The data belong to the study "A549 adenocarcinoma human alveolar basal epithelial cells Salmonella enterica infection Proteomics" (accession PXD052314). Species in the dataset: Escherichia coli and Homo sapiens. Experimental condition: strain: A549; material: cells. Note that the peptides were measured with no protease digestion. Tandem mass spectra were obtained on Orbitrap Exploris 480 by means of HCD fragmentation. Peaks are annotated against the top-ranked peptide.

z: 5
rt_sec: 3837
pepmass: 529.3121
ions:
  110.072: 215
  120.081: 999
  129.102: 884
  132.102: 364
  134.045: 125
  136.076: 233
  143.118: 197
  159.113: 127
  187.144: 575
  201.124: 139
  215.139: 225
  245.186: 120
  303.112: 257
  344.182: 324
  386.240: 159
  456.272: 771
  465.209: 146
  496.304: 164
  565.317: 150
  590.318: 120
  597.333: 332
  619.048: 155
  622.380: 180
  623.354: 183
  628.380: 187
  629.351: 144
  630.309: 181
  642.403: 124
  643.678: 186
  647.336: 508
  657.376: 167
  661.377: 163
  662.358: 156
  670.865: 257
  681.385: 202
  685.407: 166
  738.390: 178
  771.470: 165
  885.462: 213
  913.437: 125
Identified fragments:
- 134.045: y1 +D
- 590.318: y5
- 647.336: y6 +G
- 215.139: b2 +TL
- 642.403: b11^2+
- 628.380: b16^3+
- 630.309: y6-NH3
- 187.144: a2
Peptide: TLSKKELKELIQKELTIGSKLQD, probability 0.90
Mods: none | Monoisotopic mass: 2641.5266 Da | Precursor error: -0.9 ppm | Share of listed intensity explained: 20% | Species: Homo sapiens | Precursor neutral mass: 2641.524 Da | Residues whose order the peaks leave open: T1-L2, S3-I11, Q12-T16, S19-Q22